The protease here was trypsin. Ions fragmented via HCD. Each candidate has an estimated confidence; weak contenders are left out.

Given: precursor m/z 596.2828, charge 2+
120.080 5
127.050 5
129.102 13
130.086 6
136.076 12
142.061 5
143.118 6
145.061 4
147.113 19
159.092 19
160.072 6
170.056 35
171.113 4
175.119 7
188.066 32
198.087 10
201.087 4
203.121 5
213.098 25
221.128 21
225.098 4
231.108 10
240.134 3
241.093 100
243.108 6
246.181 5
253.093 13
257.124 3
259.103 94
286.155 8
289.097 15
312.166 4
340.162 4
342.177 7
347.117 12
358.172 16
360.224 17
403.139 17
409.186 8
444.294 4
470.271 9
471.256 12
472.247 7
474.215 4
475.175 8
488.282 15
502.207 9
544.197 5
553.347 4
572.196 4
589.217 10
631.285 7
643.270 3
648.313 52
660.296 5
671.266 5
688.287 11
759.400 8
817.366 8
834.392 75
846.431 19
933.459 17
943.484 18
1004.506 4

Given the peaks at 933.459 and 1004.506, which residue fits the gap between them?
They sit 71.047 apart, and that matches alanine (A) (residue mass 71.037).

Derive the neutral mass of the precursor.
1190.551 Da = 2 × (m/z − 1.00728).

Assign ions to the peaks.
129.102 -> y1-18 | 130.086 -> y1-17 | 143.118 -> internal-AV-28 | 147.113 -> y1 | 159.092 -> immonium W | 160.072 -> a2 | 170.056 -> b2-18 | 171.113 -> internal-AV | 188.066 -> b2 | 231.108 -> a3 | 241.093 -> b3-18 | 243.108 -> internal-QN | 246.181 -> y2 | 259.103 -> b3 | 286.155 -> internal-VW | 289.097 -> internal-C(cam)Q | 340.162 -> b4-18 | 342.177 -> internal-QNV | 347.117 -> internal-WC(cam) | 358.172 -> b4 | 360.224 -> y3 | 403.139 -> internal-C(cam)QN | 409.186 -> y6-17(2+) | 470.271 -> y4-18 | 471.256 -> y4-17 | 475.175 -> internal-WC(cam)Q | 488.282 -> y4 | 502.207 -> internal-C(cam)QNV | 589.217 -> internal-WC(cam)QN | 631.285 -> y5-17 | 648.313 -> y5 | 817.366 -> y6-17 | 834.392 -> y6 | 933.459 -> y7 | 1004.506 -> y8

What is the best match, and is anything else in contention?
(carb)-GSAVWC(cam)QNVK
Match confidence: 99%
Competing matches: none close

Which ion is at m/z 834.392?
The peak at m/z 834.392 belongs to y6, i.e. the last 6 residues (WCQNVK), charge 1+.

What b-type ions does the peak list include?
b2, b3 and b4.